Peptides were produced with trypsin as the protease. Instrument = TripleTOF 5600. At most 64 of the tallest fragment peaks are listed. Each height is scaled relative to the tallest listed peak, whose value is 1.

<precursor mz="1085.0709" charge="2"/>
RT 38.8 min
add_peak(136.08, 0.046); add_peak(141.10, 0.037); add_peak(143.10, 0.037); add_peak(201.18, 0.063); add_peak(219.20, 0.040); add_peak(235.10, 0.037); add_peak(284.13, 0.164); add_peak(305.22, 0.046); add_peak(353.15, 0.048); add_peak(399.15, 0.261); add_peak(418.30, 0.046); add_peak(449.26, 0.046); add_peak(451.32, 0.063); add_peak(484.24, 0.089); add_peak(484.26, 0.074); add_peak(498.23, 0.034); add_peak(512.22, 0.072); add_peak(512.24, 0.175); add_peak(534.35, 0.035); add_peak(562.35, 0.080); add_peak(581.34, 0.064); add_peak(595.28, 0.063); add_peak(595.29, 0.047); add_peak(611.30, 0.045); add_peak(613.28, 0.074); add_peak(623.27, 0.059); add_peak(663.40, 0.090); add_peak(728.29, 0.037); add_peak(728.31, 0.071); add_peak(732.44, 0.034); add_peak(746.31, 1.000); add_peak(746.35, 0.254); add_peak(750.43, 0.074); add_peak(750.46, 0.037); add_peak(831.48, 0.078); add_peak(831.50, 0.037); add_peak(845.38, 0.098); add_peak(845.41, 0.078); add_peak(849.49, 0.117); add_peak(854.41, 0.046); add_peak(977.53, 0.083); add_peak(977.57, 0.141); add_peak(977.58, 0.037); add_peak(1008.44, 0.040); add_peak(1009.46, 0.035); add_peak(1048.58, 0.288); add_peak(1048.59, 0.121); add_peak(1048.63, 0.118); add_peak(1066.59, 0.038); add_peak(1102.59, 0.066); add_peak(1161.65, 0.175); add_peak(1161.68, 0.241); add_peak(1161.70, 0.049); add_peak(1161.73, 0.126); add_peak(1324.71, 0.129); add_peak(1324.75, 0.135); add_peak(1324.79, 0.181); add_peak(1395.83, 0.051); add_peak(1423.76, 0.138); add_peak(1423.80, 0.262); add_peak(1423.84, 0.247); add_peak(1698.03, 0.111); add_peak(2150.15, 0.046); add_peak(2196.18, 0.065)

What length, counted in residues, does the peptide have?
Peptide length = 18 residues.

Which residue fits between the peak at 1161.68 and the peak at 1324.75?
Peak-to-peak difference 163.07; matches tyrosine (Y), residue mass 163.06.

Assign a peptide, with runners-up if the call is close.
(itraq8)-GSITSVQAIYVPADDLTD
Match confidence: 0.99

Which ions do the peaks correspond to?
y2 = 235.10 | y7 = 746.31 | y8 = 845.38 | y9 = 1008.44 | b2 = 449.26 | b3 = 562.35 | b4 = 663.40 | b5 = 750.43 | b6 = 849.49 | b7 = 977.57 | b8 = 1048.59 | b9 = 1161.68 | b10 = 1324.75 | b11 = 1423.80 | y7-H2O = 728.31 | b6-H2O = 831.48 | a3 = 534.35 | PADDLT internal = 613.28 | immonium Y = 136.08

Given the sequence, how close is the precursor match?
Calc. m/z 1085.0651, error +5.4 ppm.